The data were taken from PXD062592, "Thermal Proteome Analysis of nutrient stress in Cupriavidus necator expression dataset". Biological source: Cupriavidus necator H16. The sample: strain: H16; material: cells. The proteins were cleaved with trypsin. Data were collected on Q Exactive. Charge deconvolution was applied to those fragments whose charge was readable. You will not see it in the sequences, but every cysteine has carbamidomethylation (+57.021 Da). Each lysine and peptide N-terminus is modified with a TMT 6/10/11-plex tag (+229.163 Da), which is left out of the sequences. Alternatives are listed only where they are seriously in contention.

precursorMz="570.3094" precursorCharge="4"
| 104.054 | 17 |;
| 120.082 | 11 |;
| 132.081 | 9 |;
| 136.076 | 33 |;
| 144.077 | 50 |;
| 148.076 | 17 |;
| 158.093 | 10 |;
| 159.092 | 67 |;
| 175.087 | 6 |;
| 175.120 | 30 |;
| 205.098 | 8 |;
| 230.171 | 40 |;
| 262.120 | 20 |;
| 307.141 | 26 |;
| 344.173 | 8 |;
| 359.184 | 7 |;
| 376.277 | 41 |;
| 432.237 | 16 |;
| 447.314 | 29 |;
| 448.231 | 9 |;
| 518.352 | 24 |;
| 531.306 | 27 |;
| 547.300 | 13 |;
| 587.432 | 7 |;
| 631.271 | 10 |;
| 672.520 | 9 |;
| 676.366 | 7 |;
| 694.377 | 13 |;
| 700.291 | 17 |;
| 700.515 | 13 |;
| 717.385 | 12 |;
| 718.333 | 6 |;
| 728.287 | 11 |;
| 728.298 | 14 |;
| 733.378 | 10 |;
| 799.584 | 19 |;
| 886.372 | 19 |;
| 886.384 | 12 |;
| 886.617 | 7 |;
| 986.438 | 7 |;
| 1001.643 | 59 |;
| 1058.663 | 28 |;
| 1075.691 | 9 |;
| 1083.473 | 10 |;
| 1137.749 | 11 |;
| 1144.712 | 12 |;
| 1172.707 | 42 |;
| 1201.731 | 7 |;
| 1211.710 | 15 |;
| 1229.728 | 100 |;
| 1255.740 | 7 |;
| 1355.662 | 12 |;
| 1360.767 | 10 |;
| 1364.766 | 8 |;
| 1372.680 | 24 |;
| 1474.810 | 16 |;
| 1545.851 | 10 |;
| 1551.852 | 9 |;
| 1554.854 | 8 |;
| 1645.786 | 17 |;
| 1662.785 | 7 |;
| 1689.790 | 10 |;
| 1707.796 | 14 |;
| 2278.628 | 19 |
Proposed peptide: KIVSDGNGM[+15.9949]NAWVAWR
Probability: 80%
Runners-up: KIVSDGNGMNAW[+15.9949]VAWR (20%)
Protein match: Lysozyme C (LYZ, P00698)
Neutral mass: 2277.208 Da
Matched peaks for the leading candidate: 104.054 M immonium, 158.093 y1-NH3, 159.092 W immonium, 175.120 y1, 230.171 cleaved tag, 344.173 y2-NH3, 432.237 y3, 531.306 y4, 587.432 b1, 672.520 a2, 700.515 b2, 717.385 y5, 799.584 b3, 886.617 b4, 1001.643 b5, 1058.663 b6, 1144.712 a7, 1172.707 b7, 1201.731 a8, 1211.710 b8-H2O, 1229.728 b8